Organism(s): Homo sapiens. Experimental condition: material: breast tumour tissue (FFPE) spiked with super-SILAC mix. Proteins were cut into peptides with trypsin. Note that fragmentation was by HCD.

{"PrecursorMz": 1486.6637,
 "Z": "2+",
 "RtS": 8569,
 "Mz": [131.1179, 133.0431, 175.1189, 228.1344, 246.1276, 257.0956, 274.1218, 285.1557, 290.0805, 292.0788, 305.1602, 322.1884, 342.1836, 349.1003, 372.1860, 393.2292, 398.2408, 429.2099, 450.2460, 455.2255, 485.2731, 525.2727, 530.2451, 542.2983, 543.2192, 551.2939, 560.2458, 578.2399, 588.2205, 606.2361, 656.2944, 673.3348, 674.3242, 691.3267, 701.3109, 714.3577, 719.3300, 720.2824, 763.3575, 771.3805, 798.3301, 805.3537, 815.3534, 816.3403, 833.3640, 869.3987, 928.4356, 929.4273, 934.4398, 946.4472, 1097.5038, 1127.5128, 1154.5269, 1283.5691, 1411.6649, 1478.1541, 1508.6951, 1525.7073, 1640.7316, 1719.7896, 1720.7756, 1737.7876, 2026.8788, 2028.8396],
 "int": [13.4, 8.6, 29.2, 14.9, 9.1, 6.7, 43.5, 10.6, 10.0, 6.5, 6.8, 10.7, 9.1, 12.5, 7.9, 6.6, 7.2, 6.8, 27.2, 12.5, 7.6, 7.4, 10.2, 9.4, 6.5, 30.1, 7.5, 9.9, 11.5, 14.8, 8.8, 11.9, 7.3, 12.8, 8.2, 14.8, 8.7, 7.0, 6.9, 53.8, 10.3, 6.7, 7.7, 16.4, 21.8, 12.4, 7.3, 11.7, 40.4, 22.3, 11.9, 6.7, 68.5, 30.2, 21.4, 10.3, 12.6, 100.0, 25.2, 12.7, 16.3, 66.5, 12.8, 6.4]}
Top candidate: LC[+57.0215]MGSGLNLC[+57.0215]EPN[+0.9840]NKEGYYGYTGAFR
Assignment confidence: 98%
Modifications: carbamidomethylation on C2, carbamidomethylation on C10 and deamidation on N13
Share of listed intensity explained: 81%
Protein: Serotransferrin (TF, P02787)
Protein positions: 516-541
Organism: Homo sapiens
Neutral mass: 2971.313 Da
Order taken from the database: L1-C2, M3-G6, L7-N8, C10-E11
Assignments: 1525.7073 y13, 1154.5269 y10, 1737.7876 y15, 771.3805 y7, 274.1218 b2, 934.4398 y8, 1283.5691 y11, 551.2939 y5, 175.1189 y1, 450.2460 y4, 1640.7316 y14, 946.4472 b9, 833.3640 b8, 1411.6649 y12, 816.3403 b8-NH3, 1720.7756 y15-NH3, 228.1344 LN internal, 606.2361 b6, 714.3577 y6, 1719.7896 y15-H2O, 455.2255 PN[+0.9840]NK internal, 349.1003 C[+57.0215]MG internal, 869.3987 y15²⁺, 1097.5038 y9, 929.4273 b9-NH3, 322.1884 y2, 285.1557 GLN internal, 1478.1541 prec-NH3²⁺, 290.0805 C[+57.0215]E internal, 578.2399 a6, 246.1276 a2, 133.0431 imm. C(cam), 701.3109 b7-H2O, 372.1860 NKE internal, 815.3534 b8-H2O, 928.4356 b9-H2O, 398.2408 GLNL internal, 763.3575 y13²⁺, 429.2099 NKEG internal, 305.1602 y2-NH3, 393.2292 y3, 292.0788 C[+57.0215]M internal